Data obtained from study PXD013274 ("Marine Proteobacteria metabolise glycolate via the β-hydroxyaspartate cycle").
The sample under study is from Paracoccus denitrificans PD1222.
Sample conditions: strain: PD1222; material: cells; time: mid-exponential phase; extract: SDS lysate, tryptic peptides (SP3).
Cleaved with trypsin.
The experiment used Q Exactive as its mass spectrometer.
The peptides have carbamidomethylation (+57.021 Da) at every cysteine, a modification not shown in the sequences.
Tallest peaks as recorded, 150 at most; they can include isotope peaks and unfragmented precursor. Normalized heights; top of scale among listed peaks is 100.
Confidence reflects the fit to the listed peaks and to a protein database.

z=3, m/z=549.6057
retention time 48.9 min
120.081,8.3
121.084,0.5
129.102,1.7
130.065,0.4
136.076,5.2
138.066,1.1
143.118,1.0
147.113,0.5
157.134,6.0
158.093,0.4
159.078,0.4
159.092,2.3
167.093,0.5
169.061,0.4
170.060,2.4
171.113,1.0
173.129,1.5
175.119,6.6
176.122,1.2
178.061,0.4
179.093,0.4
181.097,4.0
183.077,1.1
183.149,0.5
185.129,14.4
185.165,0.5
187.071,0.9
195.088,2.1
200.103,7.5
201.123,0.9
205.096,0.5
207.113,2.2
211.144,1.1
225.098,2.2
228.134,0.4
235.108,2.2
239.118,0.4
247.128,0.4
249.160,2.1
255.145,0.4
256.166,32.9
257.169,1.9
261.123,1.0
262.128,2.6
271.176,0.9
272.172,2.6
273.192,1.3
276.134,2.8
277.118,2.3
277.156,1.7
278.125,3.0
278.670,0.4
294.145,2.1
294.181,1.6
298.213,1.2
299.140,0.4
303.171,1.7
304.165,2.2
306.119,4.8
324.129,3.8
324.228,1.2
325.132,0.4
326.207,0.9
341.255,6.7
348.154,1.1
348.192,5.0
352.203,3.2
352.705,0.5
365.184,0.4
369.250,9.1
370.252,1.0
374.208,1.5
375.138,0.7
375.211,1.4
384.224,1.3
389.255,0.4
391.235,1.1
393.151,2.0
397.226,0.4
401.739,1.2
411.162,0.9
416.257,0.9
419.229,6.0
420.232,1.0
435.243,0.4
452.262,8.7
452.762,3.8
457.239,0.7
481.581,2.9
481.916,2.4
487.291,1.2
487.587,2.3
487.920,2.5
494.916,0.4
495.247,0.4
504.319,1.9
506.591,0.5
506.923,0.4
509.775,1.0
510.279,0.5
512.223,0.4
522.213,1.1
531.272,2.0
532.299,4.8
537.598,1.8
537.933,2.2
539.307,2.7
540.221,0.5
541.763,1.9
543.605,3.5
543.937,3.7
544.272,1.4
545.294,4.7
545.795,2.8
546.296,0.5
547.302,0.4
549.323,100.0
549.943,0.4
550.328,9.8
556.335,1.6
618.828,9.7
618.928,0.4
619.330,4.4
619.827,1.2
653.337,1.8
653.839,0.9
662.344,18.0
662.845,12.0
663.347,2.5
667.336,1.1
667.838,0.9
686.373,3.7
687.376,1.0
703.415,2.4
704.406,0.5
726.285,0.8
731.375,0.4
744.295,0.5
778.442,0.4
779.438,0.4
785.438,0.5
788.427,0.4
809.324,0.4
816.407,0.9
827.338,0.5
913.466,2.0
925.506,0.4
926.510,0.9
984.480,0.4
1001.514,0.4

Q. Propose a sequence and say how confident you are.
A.
1. EGHSFADTVFGARPR, 0.99

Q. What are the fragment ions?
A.
Imm-F	120.081
Imm-F M+1	121.084
y1-NH3	158.093
a2	159.078
b2-H2O	169.061
y1	175.119
y1 M+1	176.122
b2	187.071
y2-NH3	255.145
y2	272.172
FGA internal	276.134
y5^2	278.670
VFG internal	304.165
b3-H2O	306.119
b3	324.129
b3 M+1	325.132
TVF internal	348.192
y6^2	352.203
y6^2 M+1	352.705
b4-H2O	393.151
y7^2	401.739
b4	411.162
y8^2	452.262
y8^2 M+1	452.762
y13^3	487.587
y13^3 M+1	487.920
y14^3	506.591
y14^3 M+1	506.923
y9^2	509.775
y9^2 M+1	510.279
y5-NH3	539.307
b5-H2O	540.221
prec-H2O^3	543.605
prec-H2O^3 M+1	543.937
prec-H2O^3 M+2	544.272
y10^2	545.294
y10^2 M+1	545.795
y10^2 M+2	546.296
y5	556.335
y11^2	618.828
y11^2 M+1	619.330
y11^2 M+2	619.827
y12-H2O^2	653.337
y12-H2O^2 M+1	653.839
y12^2	662.344
y12^2 M+1	662.845
y12^2 M+2	663.347
y6-NH3	686.373
y6-NH3 M+1	687.376
b7-H2O	726.285
b7	744.295
y7-NH3	785.438
b8-H2O	827.338
y9-NH3	1001.514